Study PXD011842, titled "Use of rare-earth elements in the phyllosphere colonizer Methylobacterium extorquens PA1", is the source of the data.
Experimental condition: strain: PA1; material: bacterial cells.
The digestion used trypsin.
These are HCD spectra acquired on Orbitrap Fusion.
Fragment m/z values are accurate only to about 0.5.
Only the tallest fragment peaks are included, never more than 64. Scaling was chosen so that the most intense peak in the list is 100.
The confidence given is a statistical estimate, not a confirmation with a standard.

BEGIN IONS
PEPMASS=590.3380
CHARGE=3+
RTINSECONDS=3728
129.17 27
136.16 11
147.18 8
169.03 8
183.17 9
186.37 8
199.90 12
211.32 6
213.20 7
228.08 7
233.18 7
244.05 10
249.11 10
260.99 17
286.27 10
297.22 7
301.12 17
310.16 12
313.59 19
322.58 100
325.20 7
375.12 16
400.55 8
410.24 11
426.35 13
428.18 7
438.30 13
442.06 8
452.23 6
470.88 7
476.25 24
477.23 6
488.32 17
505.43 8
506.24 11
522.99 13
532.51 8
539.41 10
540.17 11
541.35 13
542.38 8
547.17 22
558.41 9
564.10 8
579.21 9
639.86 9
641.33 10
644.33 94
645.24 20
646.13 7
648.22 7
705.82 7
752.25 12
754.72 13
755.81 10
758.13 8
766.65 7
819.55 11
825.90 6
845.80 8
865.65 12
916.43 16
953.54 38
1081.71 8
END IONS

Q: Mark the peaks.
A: {"y(4)+": 476.25, "y(6)+ +PA": 644.33, "y(6)++": 322.58, "y(9)+ +PIV": 953.54, "y(10)+ +K": 1081.71, "y(10)++": 541.35, "y(12)++ +SI": 641.33, "y(15)++ +ENL": 819.55, "b(2)+ +ME": 260.99, "b(4)+ +NL": 488.32, "a(2)+": 233.18, "b(3)+ or y(3)+": 375.12, "a(5)+ or y(5)+": 547.17, "y(6)+ M+1": 645.24}

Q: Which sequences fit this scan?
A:
1. MENLSIKPIVPATSLR, probability 99%

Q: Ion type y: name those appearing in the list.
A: y4, y6, y9, y10, y12 and y15.

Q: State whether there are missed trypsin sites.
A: There are none.

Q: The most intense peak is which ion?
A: The peak at m/z 322.58 comes from y(6)++, that is, the last 6 residues (PATSLR), charge 2+.

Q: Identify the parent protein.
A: Transcriptional regulator, GntR family (TK0001_4912, A0A2N9AVZ8), residues 24 to 39 (other genes whose proteins hold it: 1).